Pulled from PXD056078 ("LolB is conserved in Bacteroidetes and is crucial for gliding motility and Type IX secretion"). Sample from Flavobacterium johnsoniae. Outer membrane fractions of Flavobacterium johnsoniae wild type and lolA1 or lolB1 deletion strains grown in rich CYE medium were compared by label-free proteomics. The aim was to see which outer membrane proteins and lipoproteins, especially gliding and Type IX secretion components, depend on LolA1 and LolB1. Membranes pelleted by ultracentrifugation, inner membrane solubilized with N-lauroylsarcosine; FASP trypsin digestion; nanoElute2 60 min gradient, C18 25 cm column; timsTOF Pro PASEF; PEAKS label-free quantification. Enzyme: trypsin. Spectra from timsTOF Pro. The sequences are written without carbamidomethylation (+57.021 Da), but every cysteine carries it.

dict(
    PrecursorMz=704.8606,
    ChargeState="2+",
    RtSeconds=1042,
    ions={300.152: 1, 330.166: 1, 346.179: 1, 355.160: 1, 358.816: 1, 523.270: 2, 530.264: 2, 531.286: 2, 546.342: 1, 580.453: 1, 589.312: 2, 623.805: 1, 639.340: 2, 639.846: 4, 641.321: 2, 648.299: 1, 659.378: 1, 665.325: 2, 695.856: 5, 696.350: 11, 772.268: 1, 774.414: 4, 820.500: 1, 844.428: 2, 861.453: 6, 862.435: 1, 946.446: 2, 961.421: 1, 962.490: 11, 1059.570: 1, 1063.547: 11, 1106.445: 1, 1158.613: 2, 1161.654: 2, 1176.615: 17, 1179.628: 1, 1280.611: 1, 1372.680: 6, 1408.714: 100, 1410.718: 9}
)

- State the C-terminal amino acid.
  K, lysine.

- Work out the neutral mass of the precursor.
  1407.707 Da. Working: subtract the proton mass 1.00728 from the m/z, then multiply by 2.

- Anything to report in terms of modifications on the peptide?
  No, none.

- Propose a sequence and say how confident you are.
  MTLTTSDEQVRK [99%]

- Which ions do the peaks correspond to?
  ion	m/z
p	1408.714
y10	1176.615
p-NH3²⁺	696.350
y8	962.490
y9	1063.547
y7	861.453
p-H2O²⁺	695.856
y6	774.414
b5-H2O	530.264
y11²⁺	639.340
y7-NH3	844.428
y10-H2O	1158.613
y9-H2O²⁺	523.270
b3	346.179
y5	659.378